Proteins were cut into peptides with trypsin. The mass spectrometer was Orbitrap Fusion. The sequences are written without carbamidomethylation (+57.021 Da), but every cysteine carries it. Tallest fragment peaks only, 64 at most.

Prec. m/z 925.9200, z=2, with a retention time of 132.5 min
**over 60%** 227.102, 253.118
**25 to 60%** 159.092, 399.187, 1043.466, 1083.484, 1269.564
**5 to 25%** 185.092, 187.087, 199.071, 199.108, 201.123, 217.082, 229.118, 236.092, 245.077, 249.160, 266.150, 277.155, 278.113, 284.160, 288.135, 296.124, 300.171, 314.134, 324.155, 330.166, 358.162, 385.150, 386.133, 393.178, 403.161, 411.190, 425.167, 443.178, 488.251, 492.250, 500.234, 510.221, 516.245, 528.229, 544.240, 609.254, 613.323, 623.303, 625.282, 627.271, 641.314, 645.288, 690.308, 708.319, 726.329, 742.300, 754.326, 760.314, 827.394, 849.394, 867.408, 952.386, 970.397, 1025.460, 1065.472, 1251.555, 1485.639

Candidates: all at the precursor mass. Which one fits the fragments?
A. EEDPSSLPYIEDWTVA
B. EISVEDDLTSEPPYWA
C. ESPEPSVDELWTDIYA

(C)
Per candidate, the matched b and y ions number 0 for A, 2 for B and 9 for C.

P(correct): 0.99
Annotation: 253.118 y2, 217.082 b2, 314.134 b3, 443.178 b4, 726.329 b7, 970.397 b9, 1083.484 b10, 1269.564 b11, 1485.639 b13, 199.071 b2-H2O, 296.124 b3-H2O, 425.167 b4-H2O, 609.254 b6-H2O, 708.319 b7-H2O, 952.386 b9-H2O, 1065.472 b10-H2O, 1251.555 b11-H2O, 185.092 internal SP, 199.108 internal PE-CO, 201.123 internal DI-CO, 227.102 internal PE, 229.118 internal DI, 245.077 internal DE, 249.160 internal IY-CO, 266.150 internal PSV-H2O, 277.155 internal IY, 284.160 internal PSV, 288.135 internal WT, 300.171 internal LW, 324.155 internal PEP, 330.166 internal TDI, 358.162 internal DEL, 385.150 internal WTD-H2O, 399.187 internal PSVD, 403.161 internal WTD, 411.190 internal SPEP, 516.245 internal LWTD, 528.229 internal PSVDE, 544.240 internal DELW, 625.282 internal PEPSVD, 641.314 internal PSVDEL, 159.092 imm(W)